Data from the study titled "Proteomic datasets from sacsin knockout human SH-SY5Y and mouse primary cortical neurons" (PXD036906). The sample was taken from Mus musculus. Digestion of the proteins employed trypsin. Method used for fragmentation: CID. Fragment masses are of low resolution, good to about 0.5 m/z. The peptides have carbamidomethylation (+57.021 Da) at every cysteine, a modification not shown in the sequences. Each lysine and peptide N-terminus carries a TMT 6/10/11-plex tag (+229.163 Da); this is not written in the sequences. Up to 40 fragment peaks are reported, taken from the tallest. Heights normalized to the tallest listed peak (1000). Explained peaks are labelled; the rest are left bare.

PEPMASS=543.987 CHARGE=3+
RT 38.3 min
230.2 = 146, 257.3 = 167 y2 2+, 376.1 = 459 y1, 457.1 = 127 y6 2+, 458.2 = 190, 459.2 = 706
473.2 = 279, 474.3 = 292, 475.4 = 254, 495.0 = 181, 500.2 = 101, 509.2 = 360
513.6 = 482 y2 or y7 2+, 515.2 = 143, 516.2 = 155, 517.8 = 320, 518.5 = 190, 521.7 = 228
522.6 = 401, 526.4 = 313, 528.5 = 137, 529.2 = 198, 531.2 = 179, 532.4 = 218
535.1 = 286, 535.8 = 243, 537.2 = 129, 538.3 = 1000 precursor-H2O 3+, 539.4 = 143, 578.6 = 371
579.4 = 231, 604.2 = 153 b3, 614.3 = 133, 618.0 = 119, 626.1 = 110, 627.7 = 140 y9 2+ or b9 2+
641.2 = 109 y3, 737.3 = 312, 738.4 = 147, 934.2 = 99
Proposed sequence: FVQLGQSQHK (very strong)
Modifications: only the fixed ones | Intensity explained: 26% | Backbone bonds with an ion: 5 of 9 | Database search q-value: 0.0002 | From protein: Polyphosphoinositide phosphatase (Fig4, Q91WF7) | Precursor neutral mass: 1628.939 Da | Order not shown by the fragments: F1-Q3, G5-S7